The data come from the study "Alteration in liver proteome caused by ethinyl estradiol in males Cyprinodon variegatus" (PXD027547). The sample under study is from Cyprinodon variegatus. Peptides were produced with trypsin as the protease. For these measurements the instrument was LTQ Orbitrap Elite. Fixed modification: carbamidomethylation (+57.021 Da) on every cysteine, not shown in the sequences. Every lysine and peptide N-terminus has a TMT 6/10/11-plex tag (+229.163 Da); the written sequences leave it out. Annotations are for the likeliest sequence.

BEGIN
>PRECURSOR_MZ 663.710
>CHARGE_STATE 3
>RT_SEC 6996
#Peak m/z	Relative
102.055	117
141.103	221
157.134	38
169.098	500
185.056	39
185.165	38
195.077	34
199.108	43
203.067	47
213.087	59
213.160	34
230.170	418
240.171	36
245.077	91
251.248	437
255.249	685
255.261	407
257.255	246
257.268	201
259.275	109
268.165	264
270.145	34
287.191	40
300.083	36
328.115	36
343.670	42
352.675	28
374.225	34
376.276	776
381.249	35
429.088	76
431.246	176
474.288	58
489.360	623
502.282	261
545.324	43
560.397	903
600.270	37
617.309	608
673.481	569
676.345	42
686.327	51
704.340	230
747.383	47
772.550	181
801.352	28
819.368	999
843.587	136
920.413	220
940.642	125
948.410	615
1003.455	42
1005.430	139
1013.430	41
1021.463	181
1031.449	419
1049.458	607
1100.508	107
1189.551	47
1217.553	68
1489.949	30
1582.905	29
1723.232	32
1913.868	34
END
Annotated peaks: imm(E) at 102.055, internal-PA-CO at 141.103, internal-PA at 169.098, internal-DS-H2O at 185.056, internal-VL-CO at 185.165, internal-TP at 199.108, internal-DS at 203.067, internal-VL at 213.160, tag ion at 230.170, internal-DE at 245.077, internal-PAV at 268.165, internal-TPA at 270.145, b1 at 287.191, b2 at 374.225, y1 at 376.276, internal-PAVL at 381.249, b3 at 431.246, a4 at 474.288, y2 at 489.360, b4 at 502.282, y3 at 560.397, b5 at 617.309, y4 at 673.481, a6 at 676.345, b6-H2O at 686.327, b6 at 704.340, y5 at 772.550, b7-H2O at 801.352, b7 at 819.368, y6 at 843.587, a8 at 920.413, y7 at 940.642, b8 at 948.410, a9 at 1021.463, b9-H2O at 1031.449, b9 at 1049.458, a11 at 1189.551, b11 at 1217.553
Candidate peptides: {"GSGADSDETPAVLAIK": "90%"}
Mods: only the fixed ones; Calculated monoisotopic mass: 1988.0832 Da; Intensity explained: 76%; Bond coverage: 15 of 15; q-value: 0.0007; From protein: Delta-aminolevulinic acid dehydratase (A0A3Q2CRZ6); Residues: 93-108; Species: Cyprinodon variegatus; Residues the ladder does not order: none